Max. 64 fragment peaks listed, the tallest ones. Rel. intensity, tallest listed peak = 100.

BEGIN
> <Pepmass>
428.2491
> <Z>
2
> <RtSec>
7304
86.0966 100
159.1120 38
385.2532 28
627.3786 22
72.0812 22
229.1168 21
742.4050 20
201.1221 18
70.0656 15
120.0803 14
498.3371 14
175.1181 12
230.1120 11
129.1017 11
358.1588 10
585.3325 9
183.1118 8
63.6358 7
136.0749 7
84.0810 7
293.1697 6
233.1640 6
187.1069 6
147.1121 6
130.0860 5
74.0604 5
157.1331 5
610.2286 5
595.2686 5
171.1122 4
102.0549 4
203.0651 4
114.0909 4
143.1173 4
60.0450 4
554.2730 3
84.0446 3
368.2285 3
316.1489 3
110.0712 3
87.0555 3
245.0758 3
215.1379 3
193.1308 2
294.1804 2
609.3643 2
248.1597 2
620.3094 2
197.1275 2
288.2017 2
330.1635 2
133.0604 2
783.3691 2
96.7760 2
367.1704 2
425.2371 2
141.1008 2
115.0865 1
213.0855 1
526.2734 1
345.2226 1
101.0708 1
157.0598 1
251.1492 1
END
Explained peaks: 175.1181 is y(1) +R; 288.2017 is y(2) +I; 385.2532 is y(3) +P; 498.3371 is y(4) +L; 627.3786 is y(5) +E; 742.4050 is y(6) +D; 229.1168 is b(2) +LD; 358.1588 is b(3) +E; 368.2285 is y(3)-NH3; 609.3643 is y(5)-H2O; 201.1221 is a(2); 330.1635 is a(3); 245.0758 is DE internal; 70.0656 is immonium P; 84.0446 is immonium E-H2O; 86.0966 is immonium L/I; 102.0549 is immonium E
Assignment: LDELPIR (99%)
Modified residues: none; Formula: C38H66N10O12; Theoretical neutral mass: 854.4862 Da; Precursor mass error: -2.9 ppm; Share of listed intensity explained: 53%; Bond coverage: 6 of 6; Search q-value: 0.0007; Precursor neutral mass: 854.484 Da

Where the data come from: Protein cleavage by trypsin. Mass spectrometer Q Exactive, fragmentation HCD.